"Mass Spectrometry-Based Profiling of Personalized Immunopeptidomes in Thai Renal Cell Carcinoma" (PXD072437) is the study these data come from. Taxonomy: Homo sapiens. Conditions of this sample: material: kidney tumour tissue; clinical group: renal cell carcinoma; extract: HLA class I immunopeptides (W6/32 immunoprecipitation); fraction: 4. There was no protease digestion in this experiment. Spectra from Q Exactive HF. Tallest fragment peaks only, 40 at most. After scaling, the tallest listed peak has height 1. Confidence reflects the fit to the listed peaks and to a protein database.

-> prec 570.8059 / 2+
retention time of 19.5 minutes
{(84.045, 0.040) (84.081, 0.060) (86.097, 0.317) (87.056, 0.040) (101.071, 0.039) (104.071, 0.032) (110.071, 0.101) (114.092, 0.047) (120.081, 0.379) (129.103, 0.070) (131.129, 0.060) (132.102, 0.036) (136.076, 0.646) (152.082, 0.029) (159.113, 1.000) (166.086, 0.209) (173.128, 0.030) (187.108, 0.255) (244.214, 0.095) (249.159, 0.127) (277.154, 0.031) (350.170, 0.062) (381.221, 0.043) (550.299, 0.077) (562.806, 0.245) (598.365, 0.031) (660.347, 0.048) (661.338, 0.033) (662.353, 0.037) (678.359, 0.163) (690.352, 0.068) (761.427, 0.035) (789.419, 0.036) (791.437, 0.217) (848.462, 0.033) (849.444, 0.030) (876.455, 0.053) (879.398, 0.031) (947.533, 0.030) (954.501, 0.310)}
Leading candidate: SVYLQREVF (confidence 99%)
Formula: C53H81N13O15; Calculated mass: 1139.5975 Da; Error: -0.2 ppm; Protein: UDP-glucose:glycoprotein glucosyltransferase 2 (UGGT2, Q9NYU1); Location: 650-658; Measured neutral mass: 1139.597 Da; Order not fixed by the main ion series: S1-V2, R6-E7
Fragment assignments: 166.086 y1 +F; 550.299 y4 +REV; 678.359 y5 +Q; 791.437 y6 +L; 954.501 y7 +Y; 187.108 b2 +SV; 350.170 b3 +Y; 876.455 b7; 660.347 y5-H2O; 661.338 y5-NH3; 159.113 a2; 848.462 a7; 249.159 internal-YL-CO; 277.154 internal-YL; 84.045 imm. E-H2O; 86.097 imm. L/I; 101.071 imm. Q; 120.081 imm. F; 136.076 imm. Y